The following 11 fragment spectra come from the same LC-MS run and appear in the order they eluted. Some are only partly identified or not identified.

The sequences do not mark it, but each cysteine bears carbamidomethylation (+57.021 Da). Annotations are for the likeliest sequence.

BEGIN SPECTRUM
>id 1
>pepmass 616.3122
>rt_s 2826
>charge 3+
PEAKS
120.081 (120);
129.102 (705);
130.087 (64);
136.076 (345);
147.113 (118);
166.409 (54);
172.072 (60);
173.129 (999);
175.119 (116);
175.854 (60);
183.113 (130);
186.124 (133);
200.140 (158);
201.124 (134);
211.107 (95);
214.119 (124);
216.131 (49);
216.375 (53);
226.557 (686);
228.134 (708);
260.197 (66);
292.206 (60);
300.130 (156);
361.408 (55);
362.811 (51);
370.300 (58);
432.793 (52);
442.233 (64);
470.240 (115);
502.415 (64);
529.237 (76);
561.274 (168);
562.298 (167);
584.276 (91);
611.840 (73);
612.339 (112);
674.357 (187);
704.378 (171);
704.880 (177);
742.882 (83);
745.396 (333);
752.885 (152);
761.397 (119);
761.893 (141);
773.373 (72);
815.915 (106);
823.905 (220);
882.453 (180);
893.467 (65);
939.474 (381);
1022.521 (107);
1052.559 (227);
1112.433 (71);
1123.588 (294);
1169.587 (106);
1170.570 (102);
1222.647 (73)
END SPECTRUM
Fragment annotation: 147.113 = y(1) +K | 260.197 = y(2) +L | 893.467 = y(7) | 1022.521 = y(8) +E | 1169.587 = y(9) +F | 823.905 = y(13)^2 | 201.124 = b(2) +SI | 129.102 = y(1)-H2O | 130.087 = y(1)-NH3 | 183.113 = b(2)-H2O | 173.129 = a(2) | 120.081 = Imm-F | 136.076 = Imm-Y
Shortlist:
* SIYGEKFEDENFKLK (confidence 90%)
Formula: C85H127N19O27 | Bonds covered: 6 of 14 | Neutral mass: 1845.915 Da | Order not fixed by the main ion series: S1-I2, Y3-K6, D9-K13
Likely co-fragmented peptide: INVNGGAVALGHAIGNSGAR [z=3] - 175.119 = y(1) | 228.134 = b(2) | 561.274 = y(6) | 674.357 = y(7) | 745.396 = y(8) | 882.453 = y(9) | 939.474 = y(10) | 1052.559 = y(11)

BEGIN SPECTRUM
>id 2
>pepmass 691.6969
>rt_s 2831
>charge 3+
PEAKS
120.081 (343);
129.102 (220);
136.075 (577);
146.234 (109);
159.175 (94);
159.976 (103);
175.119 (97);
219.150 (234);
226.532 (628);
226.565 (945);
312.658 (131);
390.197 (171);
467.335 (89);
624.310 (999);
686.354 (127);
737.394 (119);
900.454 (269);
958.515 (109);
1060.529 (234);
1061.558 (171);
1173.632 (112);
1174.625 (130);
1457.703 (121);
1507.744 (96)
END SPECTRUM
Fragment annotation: 390.197 = y(3) +NEK | 624.310 = y(5) +PH | 312.658 = y(5)^2 | 737.394 = y(6) +I | 900.454 = y(7) +Y | 1457.703 = y(14) | 1060.529 = b(12) | 1173.632 = b(13) +I | 129.102 = y(1)-H2O | 219.150 = a(2) | 120.081 = Imm-F | 136.075 = Imm-Y | 1174.625 = b(13) M+1
Shortlist:
* VFGALKGASDGGIYIPHNEK (confidence 90%)
Formula: C94H145N25O28 | Bonds covered: 6 of 19 | Neutral mass: 2072.069 Da | Order not fixed by the main ion series: V1-K6, G7-G12, P16-H17, N18-K20

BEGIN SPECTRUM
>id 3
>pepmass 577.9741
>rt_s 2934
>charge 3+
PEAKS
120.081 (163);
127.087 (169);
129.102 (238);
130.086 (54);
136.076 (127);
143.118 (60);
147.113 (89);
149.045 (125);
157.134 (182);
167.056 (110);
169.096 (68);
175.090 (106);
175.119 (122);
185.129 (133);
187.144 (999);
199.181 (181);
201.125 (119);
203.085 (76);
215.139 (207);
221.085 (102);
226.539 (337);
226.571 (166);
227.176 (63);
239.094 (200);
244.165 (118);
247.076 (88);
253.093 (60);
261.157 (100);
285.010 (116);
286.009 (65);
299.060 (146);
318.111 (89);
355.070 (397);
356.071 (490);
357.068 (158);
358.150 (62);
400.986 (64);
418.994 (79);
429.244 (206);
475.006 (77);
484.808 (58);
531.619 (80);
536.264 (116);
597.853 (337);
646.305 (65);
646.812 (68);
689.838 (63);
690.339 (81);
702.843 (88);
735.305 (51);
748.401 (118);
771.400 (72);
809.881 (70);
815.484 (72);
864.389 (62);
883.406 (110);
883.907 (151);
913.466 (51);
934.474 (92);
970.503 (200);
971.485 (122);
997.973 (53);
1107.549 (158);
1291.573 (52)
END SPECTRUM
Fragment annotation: 147.113 = y(1) +K | 261.157 = y(2) +N | 429.244 = y(4) +PA | 771.400 = y(7) +DVQ | 934.474 = y(8) +Y | 536.264 = y(9)^2 +H | 646.305 = y(11)^2 +YG | 702.843 = y(12)^2 +I | 215.139 = b(2) +TI | 129.102 = y(1)-H2O | 130.086 = y(1)-NH3 | 187.144 = a(2) | 358.150 = int YGH | 136.076 = Imm-Y | 646.812 = y(11)^2 M+1
Shortlist:
* TILIYGHYDVQPANK (confidence 99%)
Formula: C80H122N20O23 | Bonds covered: 9 of 14 | Neutral mass: 1730.900 Da | Order not fixed by the main ion series: T1-I2, Y5-G6, D9-Q11, P12-A13

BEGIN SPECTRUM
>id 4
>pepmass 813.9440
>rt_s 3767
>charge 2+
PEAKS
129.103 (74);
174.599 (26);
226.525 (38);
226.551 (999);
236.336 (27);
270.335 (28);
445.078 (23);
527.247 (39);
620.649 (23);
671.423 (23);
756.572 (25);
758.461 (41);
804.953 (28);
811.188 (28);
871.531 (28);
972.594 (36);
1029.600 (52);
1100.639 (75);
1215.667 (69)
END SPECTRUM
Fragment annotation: 671.423 = y(6) | 758.461 = y(7) +S | 871.531 = y(8) +I | 972.594 = y(9) +T | 1029.600 = y(10) +G | 1100.639 = y(11) +A | 1215.667 = y(12) +D | 527.247 = b(5) | 804.953 = parent-H2O^2
Shortlist:
* (pyro)-QATKDAGTISGLNVLR (confidence 90%)
Formula: C69H119N21O24 | Bonds covered: 7 of 15 | Neutral mass: 1625.873 Da | Order not fixed by the main ion series: Q1-K4, G11-R16

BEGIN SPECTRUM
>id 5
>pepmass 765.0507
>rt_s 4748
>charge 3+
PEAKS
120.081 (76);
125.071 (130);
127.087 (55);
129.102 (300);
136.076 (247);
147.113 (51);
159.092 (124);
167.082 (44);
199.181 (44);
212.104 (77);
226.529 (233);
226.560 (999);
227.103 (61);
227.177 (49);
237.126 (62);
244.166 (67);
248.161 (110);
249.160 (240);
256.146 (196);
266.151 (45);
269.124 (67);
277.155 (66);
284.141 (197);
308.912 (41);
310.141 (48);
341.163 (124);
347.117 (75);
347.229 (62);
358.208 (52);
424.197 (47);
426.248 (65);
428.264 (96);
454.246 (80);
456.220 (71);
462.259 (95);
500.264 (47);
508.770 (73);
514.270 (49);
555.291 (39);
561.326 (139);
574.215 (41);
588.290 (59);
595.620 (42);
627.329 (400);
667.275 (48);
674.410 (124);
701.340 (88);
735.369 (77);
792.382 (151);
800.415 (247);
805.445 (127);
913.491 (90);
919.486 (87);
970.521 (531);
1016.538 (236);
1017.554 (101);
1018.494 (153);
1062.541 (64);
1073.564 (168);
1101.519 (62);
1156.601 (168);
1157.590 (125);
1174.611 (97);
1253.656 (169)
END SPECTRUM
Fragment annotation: 147.113 = y(1) +K | 248.161 = y(2) +T | 347.229 = y(3) +V | 462.259 = y(4) +D | 561.326 = y(5) +V | 674.410 = y(6) +L | 805.445 = y(7) +M | 919.486 = y(8) +N | 1016.538 = y(9) +P | 508.770 = y(9)^2 | 1073.564 = y(10) +G | 1174.611 = y(11) +T | 428.264 = b(3) +KIW | 588.290 = b(4) +C | 735.369 = b(5) +F | 792.382 = b(6) +G | 1018.494 = b(8) +PE | 129.102 = y(1)-H2O | 500.264 = y(9)-NH3^2 | 1156.601 = y(11)-H2O | 1157.590 = y(11)-NH3 | 1101.519 = b(9)-H2O | 269.124 = int GPN | 555.291 = int PNMLV | 120.081 = Imm-F | 159.092 = Imm-W
Shortlist:
* KIWCFGPETTGPNMLVDVTK (confidence 99%)
Formula: C103H161N25O30S2 | Bonds covered: 16 of 19 | Neutral mass: 2292.130 Da | Order not fixed by the main ion series: K1-W3, P7-E8
Likely co-fragmented peptide: IYPWGIVEVDNPK [z=2] - 244.166 = y(2) | 277.155 = b(2) | 358.208 = y(3) | 701.340 = y(6) | 800.415 = y(7) | 970.521 = y(9) | 1253.656 = y(11)

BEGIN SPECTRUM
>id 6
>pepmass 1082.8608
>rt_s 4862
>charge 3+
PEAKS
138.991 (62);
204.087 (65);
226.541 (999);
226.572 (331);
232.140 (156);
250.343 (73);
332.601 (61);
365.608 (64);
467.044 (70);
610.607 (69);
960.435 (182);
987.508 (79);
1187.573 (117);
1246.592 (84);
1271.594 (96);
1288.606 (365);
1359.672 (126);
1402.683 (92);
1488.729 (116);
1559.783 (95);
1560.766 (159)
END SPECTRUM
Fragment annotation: 232.140 = y(2) +GR | 960.435 = y(8) | 1187.573 = y(10) +NL | 1288.606 = y(11) +T | 1559.783 = y(14) +SAI | 1246.592 = b(12) | 1359.672 = b(13) +L | 1488.729 = b(14) +E | 1271.594 = y(11)-NH3
Shortlist:
* SRGFGFVTYSSGLEAQSAITNLNEQELDGR (confidence 90%)
Formula: C139H216N40O50 | Bonds covered: 8 of 29 | Neutral mass: 3245.561 Da | Order not fixed by the main ion series: S1-G12, A15-Q16, S17-I19, N21-L22, N23-D28, G29-R30

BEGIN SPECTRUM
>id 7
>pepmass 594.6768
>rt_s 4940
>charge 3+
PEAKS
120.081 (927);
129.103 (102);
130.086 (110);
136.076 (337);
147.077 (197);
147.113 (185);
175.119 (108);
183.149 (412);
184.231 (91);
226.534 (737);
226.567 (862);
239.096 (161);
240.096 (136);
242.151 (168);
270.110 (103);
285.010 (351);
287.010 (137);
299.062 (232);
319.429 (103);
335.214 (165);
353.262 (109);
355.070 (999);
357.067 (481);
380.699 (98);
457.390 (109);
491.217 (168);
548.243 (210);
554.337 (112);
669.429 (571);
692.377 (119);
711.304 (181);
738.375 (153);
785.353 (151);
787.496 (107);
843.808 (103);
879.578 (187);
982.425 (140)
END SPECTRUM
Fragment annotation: 147.113 = y(1) +K | 669.429 = y(7) | 335.214 = y(7)^2 | 879.578 = y(9) +PI | 242.151 = b(2) +IQ | 129.103 = y(1)-H2O | 130.086 = y(1)-NH3 | 738.375 = b(8)-H2O | 120.081 = Imm-F
Shortlist:
* IQTSAPGTFPIPIGAALK (confidence 60%)
Neutral mass: 1781.009 Da

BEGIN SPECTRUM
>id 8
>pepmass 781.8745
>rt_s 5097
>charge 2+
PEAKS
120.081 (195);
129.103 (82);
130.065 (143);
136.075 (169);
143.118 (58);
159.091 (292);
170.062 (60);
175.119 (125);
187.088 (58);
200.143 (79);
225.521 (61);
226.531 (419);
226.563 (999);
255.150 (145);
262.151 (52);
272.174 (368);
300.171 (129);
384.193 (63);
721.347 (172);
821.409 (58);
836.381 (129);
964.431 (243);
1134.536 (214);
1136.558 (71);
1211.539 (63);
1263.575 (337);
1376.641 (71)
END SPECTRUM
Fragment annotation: 175.119 = y(1) +R | 262.151 = y(2) +S | 721.347 = y(5) +WCI | 836.381 = y(6) +D | 964.431 = y(7) +Q | 1134.536 = y(9) +GI | 1263.575 = y(10) +E | 300.171 = b(2) +WL | 272.174 = a(2) | 159.091 = Imm-W
Shortlist:
* WLEGIQDWCISR (confidence 99%)
Formula: C70H103N19O20S | Bonds covered: 7 of 11 | Neutral mass: 1561.734 Da | Order not fixed by the main ion series: W1-L2, G4-I5, W8-I10

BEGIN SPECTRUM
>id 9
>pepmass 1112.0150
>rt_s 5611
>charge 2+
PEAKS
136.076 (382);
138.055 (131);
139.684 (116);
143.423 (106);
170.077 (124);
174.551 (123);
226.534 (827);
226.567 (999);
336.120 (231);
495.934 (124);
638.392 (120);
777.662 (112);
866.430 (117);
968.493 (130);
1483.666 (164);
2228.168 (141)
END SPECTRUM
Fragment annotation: 968.493 = y(8) | 336.120 = b(3) +DGY | 136.076 = Imm-Y
Shortlist:
* DGYYIQGQCGIIMFDVTSR (confidence 60%)
Neutral mass: 2222.015 Da

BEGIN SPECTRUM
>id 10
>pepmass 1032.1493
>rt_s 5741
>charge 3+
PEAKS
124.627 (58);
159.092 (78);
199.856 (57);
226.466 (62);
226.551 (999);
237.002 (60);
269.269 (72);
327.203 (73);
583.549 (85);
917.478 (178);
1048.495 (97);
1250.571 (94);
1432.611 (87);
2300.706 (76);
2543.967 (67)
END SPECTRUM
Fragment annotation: 1048.495 = y(9) | 1250.571 = y(11) +SD | 1432.611 = b(12) | 159.092 = Imm-W
Shortlist:
* FREPPTQGLMCDILWSDPVEDFGQEK (confidence 60%)
Neutral mass: 3093.426 Da

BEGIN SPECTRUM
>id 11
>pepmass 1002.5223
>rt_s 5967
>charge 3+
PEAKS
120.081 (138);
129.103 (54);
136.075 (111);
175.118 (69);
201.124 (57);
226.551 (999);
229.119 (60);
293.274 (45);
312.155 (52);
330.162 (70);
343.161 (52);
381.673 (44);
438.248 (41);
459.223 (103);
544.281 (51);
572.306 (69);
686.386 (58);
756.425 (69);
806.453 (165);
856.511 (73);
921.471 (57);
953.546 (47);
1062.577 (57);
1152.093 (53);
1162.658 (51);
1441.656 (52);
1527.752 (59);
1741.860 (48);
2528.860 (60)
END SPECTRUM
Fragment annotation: 175.118 = y(1) +R | 806.453 = y(7) | 921.471 = y(8) +D | 1527.752 = y(14) | 1741.860 = y(16) +LT | 1152.093 = y(21)^2 | 229.119 = b(2) +DL | 330.162 = b(3) +T | 312.155 = b(3)-H2O | 459.223 = b(4)-H2O | 572.306 = b(5)-H2O | 201.124 = a(2) | 120.081 = Imm-F
Shortlist:
* DLTFLLFETALLTSGFSLDDPTSFAKR (confidence 90%)
Formula: C139H213N31O43 | Bonds covered: 8 of 26 | Neutral mass: 3004.545 Da | Order not fixed by the main ion series: D1-L2, F4-L6, F7-L11, L12-T13, S14-D19, P21-K26

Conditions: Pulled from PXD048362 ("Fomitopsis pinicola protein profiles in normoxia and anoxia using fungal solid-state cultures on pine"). Taxon: Fomitopsis pinicola. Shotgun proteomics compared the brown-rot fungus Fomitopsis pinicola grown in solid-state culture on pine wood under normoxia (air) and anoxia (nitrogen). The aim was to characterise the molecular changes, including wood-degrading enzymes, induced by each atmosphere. The digest was prepared with trypsin. The measurements were made on Orbitrap Exploris 480.